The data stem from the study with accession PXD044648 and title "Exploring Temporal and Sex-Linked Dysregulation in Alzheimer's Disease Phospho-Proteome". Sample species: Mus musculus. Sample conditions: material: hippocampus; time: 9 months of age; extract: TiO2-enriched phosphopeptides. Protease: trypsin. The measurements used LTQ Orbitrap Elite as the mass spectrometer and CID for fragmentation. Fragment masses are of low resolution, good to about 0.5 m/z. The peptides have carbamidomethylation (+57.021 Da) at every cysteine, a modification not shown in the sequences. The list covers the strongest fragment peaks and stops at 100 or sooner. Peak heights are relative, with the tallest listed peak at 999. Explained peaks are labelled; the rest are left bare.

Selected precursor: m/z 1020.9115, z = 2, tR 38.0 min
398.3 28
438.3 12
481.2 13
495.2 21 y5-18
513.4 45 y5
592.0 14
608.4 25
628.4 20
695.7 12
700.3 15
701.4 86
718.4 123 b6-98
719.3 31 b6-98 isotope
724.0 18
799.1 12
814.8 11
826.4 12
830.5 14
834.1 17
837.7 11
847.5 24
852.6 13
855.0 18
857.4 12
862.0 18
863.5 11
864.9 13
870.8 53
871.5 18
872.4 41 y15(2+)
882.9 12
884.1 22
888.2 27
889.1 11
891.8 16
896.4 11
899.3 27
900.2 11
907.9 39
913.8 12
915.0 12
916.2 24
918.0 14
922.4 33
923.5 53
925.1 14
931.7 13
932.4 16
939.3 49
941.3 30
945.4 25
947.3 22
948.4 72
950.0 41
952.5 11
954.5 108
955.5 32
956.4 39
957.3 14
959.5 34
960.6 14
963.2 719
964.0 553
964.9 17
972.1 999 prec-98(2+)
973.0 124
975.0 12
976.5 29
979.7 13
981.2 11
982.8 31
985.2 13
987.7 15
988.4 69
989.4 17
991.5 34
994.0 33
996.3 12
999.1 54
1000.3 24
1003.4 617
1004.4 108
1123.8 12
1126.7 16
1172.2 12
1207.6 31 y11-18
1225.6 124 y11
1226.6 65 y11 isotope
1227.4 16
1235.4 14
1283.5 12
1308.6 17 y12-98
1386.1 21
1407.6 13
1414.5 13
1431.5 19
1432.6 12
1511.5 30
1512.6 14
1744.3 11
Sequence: CHAEHT[Phospho]PEEEIDHTGAK, probability 99%
Modified residues: phosphorylation on T6
Formula: C80H122N25O34PS
Share of listed intensity explained: 27%
Cleavages seen: 3 of 16
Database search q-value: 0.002
From protein: Heat shock 70 kDa protein 4L (Hspa4l, P48722)
Protein's organism: Mus musculus
Residues the ladder does not order: C1-H2, A3-T6, P7-D12, H13-K17